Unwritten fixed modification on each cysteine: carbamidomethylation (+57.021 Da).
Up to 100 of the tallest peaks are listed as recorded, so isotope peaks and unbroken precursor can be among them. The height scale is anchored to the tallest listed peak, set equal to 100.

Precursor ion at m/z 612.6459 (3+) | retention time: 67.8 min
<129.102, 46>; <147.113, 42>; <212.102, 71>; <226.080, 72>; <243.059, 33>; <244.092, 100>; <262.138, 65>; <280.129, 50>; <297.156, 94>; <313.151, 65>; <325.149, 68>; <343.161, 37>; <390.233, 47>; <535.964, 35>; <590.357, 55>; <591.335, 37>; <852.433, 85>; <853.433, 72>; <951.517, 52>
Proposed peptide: ENVVPNTMVFDSIKDK [secure]
Calculated mass: 1834.9135 Da
Intensity explained: 78%
Protein: Ribonucleoside-diphosphate reductase (nrdE, A0A0H2ZNG8)
Species: Streptococcus pneumoniae
Fragment assignments:
- y1, 147.113
- y2, 262.138
- y3, 390.233
- y5, 590.357
- y7, 852.433
- y8, 951.517
- b2, 244.092
- b3, 343.161
- y1-H2O, 129.102
- b2-H2O, 226.080
- b3-H2O, 325.149
- int(PN), 212.102
- int(PNT), 313.151
- y7 M+1, 853.433

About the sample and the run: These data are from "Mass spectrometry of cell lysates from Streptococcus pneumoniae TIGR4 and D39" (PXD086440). The study's record names Streptococcus pneumoniae TIGR4 and Streptococcus pneumoniae D39. The sample: strain: D39; genotype: wild type; material: cell lysate; extract: size-exclusion fractions 4-5, >10 kDa, SDS-PAGE band. The protein sample was treated with trypsin for digestion. The measurements were made on Q Exactive HF.